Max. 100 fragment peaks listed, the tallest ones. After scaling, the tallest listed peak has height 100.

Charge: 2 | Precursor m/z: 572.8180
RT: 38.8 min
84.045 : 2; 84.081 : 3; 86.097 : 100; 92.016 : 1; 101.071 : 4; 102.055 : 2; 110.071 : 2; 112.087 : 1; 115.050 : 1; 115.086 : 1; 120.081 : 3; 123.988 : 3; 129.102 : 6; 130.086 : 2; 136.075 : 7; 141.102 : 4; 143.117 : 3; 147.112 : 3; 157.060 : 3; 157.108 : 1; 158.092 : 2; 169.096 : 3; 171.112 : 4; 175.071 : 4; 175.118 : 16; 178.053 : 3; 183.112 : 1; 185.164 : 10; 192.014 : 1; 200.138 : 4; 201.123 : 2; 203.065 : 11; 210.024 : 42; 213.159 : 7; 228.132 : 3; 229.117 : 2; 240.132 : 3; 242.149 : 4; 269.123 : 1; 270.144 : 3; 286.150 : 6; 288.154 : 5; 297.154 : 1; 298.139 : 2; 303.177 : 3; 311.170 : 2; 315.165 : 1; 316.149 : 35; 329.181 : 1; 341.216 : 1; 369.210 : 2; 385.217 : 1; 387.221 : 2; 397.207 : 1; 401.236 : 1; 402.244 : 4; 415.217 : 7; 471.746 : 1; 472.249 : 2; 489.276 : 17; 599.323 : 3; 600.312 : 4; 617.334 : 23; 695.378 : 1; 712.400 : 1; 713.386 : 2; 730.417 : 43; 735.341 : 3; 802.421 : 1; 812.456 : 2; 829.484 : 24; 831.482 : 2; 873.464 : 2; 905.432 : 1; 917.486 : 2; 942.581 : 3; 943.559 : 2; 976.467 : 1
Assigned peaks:
mz,ion
175.118,y1 +R
303.177,y2 +Q
402.244,y3 +V
489.276,y4 +S
617.334,y5 +Q
730.417,y6 +L
829.484,y7 +V
203.065,b2 +SD
316.149,b3 +I
415.217,b4 +V
157.108,y1-H2O
158.092,y1-NH3
286.150,y2-NH3
385.217,y3-NH3
472.249,y4-NH3
599.323,y5-H2O
600.312,y5-NH3
712.400,y6-H2O
713.386,y6-NH3
812.456,y7-NH3
298.139,b3-H2O
397.207,b4-H2O
175.071,a2
288.154,a3
387.221,a4
185.164,int. IV-CO
200.138,int. VQ-CO
201.123,int. DI-CO
213.159,int. IV
228.132,int. VQ
229.117,int. DI
242.149,int. LQ
297.154,int. QSV-H2O
311.170,int. LQS-H2O
315.165,int. QSV
329.181,int. LQS
341.216,int. VLQ
84.045,imm Q-NH3
86.097,imm L/I
101.071,imm Q
112.087,imm R-NH3
Leading candidate: SDIVLQSVQR [firm, 99%]
Modifications: none
Molecular formula: C48H85N15O17
Precursor mass error: -2.9 ppm
Matched intensity: 74%
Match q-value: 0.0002
From protein: Magnesium transporter MgtE (mgtE, A0A0K2GGS2)
Protein positions: 40-49
Organism: Nitrospira moscoviensis
Precursor neutral mass: 1143.621 Da

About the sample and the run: The sample was taken from Nitrospira moscoviensis. Sample conditions: run type: fraction series; strain: M-1; genome: NZ_CP011801.1; material: cells; medium: NOB mineral salts medium with nitrite; setting: membrane bioreactor, steady state; extract: soluble protein fraction, high pH reversed-phase fractionated; fraction: high pH fraction 3. Proteins were proteolysed with trypsin. The instrument was Q Exactive.